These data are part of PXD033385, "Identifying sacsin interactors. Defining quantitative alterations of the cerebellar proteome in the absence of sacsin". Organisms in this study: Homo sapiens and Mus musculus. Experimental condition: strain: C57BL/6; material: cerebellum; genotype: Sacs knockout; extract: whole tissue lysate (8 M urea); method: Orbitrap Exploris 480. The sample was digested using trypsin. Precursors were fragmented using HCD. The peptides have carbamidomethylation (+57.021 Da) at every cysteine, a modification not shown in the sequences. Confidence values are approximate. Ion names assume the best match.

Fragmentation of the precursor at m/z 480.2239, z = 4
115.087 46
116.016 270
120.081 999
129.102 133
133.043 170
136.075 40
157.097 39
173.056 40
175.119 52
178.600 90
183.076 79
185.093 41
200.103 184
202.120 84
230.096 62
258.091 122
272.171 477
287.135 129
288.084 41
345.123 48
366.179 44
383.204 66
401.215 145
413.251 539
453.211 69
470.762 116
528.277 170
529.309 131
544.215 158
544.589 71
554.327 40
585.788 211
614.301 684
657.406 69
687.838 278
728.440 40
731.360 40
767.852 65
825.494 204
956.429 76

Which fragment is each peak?
175.119 y1 +R; 272.171 y2 +P; 401.215 y3 +E; 529.309 y4 +K; 657.406 y5 +K; 728.440 y6 +A; 825.494 y7 +P; 413.251 y7++; 470.762 y8++ +D; 528.277 y9++ +D; 585.788 y10++ +D; 614.301 y11++ +G; 687.838 y12++ +F; 767.852 y13++ +C; 544.589 y14+++ +P; 200.103 b2 +AQ; 287.135 b3 +S; 544.215 b5 +PC; 383.204 y3-H2O; 183.076 b2-NH3; 366.179 b4-H2O; 157.097 internal-SP-CO; 173.056 internal-GD; 185.093 internal-SP; 230.096 internal-PC-CO; 258.091 internal-PC; 288.084 internal-GDD; 345.123 internal-SPC; 554.327 internal-PAKKE; 120.081 immonium F; 133.043 immonium C(cam)

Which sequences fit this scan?
AQSPCFGDDDPAKKEPR (confidence 0.99)

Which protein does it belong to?
Secernin-1 (Scrn1, Q9CZC8, Mus musculus), residues 320 to 336.

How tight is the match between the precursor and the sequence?
Since the calculated m/z is 480.2244, the error works out to -1.1 ppm.

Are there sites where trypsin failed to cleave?
Total missed: 2 (after K13 and K14).

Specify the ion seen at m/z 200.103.
Ion: b2. m/z: 200.103. Corresponds to the first 2 residues (AQ), charge 1+.